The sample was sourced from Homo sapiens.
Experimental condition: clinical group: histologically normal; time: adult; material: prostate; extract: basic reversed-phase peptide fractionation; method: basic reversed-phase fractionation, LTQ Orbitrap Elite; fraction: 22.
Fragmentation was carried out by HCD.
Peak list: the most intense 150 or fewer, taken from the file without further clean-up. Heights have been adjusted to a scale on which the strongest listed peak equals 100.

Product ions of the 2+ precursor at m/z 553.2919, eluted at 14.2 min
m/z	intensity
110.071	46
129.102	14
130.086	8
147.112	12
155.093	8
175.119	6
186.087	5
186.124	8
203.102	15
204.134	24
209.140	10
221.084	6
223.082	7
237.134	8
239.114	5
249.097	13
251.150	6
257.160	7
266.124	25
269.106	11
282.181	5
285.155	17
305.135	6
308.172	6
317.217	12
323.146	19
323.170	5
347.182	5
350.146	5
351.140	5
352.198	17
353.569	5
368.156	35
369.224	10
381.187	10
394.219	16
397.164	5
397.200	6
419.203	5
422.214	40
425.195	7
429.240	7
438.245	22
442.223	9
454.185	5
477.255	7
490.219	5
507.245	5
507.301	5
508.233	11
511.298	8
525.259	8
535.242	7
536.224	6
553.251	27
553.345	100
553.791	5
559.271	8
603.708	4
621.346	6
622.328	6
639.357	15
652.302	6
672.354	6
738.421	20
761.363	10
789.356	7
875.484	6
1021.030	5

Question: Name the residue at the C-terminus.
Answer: It is lysine (K).

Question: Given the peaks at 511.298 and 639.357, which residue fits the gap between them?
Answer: Measured gap 128.059 versus residue mass 128.059: a match to glutamine (Q).

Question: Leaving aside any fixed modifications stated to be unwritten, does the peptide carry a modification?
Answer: No, there is none to report.

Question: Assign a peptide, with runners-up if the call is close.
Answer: TEHVQGHLGK, 0.99

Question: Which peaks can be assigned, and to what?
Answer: 147.112 is y1, 204.134 is y2, 317.217 is y3, 511.298 is y5, 639.357 is y6, 738.421 is y7, 875.484 is y8, 438.245 is y8++, 368.156 is b3, 652.302 is b6, 789.356 is b7, 129.102 is y1-H2O, 130.086 is y1-NH3, 186.124 is y2-H2O, 622.328 is y6-NH3, 350.146 is b3-H2O, 203.102 is a2, 761.363 is a7, 285.155 is internal VQG, 308.172 is internal GHL, 323.146 is internal QGH, 422.214 is internal HVQG, 110.071 is imm H

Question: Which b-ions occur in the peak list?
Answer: b3, b6 and b7.

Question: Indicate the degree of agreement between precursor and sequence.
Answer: That is an error of +1.5 ppm, since the calculated m/z is 553.2911.

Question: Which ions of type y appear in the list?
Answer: y1, y2, y3, y5, y6, y7 and y8.